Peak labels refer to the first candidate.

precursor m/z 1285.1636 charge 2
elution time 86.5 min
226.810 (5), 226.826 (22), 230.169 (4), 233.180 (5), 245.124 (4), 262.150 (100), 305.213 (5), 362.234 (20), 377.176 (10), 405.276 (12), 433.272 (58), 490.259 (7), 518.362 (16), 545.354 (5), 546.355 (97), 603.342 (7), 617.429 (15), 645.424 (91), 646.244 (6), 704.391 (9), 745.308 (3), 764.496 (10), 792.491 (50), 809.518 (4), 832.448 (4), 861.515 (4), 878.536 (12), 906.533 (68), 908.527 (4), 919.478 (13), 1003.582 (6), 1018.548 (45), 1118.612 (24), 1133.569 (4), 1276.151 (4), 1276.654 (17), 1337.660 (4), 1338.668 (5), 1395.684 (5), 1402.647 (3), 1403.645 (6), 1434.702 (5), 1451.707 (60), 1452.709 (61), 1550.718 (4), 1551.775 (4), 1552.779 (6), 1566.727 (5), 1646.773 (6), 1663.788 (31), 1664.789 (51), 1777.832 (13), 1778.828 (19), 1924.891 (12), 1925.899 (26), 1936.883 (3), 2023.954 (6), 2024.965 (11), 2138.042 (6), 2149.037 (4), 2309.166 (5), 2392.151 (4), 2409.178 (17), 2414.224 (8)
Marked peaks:
* 262.150 = y2
* 377.176 = y3
* 490.259 = y4
* 603.342 = y5
* 704.391 = y6
* 832.448 = y7
* 919.478 = y8
* 1018.548 = y9
* 1133.569 = y10
* 1337.660 = y12
* 1451.707 = y14
* 1566.727 = y15
* 1663.788 = y16
* 1777.832 = y17
* 1924.891 = y18
* 2023.954 = y19
* 362.234 = b1
* 433.272 = b2
* 546.355 = b3
* 645.424 = b4
* 792.491 = b5
* 906.533 = b6
* 1003.582 = b7
* 1118.612 = b8
* 1551.775 = b13
* 245.124 = y2-NH3
* 1646.773 = y16-NH3
* 405.276 = a2
* 518.362 = a3
* 617.429 = a4
* 764.496 = a5
* 878.536 = a6
* 1276.151 = precursor-H2O²⁺
* 1276.654 = precursor-NH3²⁺
* 305.213 = whole tag
* 1338.668 = y12 M+1
* 1452.709 = y14 M+1
* 1552.779 = b13 M+1
* 1664.789 = y16 M+1
* 1778.828 = y17 M+1
* 1925.899 = y18 M+1
* 2024.965 = y19 M+1
Putative peptide: [TMTpro]-GALVFNPDGGGFDVSQTLLDSR (0.99)
Modified residues: a TMTpro tag on the N-terminus
Elemental formula: C107[13C]7H178N28[15N]2O37
Monoisotopic mass: 2568.3145 Da
Mass error: -0.7 ppm
Cleavages seen: 18 of 21
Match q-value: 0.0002
From protein: Uncharacterized protein (Bd2726, Q6MJP4)
Species: Bdellovibrio bacteriovorus
Measured neutral mass: 2568.313 Da

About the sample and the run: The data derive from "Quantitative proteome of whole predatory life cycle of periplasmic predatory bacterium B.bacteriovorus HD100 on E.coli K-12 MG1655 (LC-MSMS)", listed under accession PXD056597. The sample was prepared from Bdellovibrio bacteriovorus HD100. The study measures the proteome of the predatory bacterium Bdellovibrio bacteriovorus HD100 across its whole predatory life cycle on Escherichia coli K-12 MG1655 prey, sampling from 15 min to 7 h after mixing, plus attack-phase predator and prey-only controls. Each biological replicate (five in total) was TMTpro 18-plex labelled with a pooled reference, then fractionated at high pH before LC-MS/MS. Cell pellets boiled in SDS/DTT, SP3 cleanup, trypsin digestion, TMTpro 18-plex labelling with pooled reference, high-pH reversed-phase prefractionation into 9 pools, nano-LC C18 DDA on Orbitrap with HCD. Recorded for this sample: strain: HD100 and K-12 MG1655; material: cell pellet; genotype: wild type; medium: Ca/HEPES buffer. For digestion, trypsin was used. Run on Orbitrap Fusion Lumos.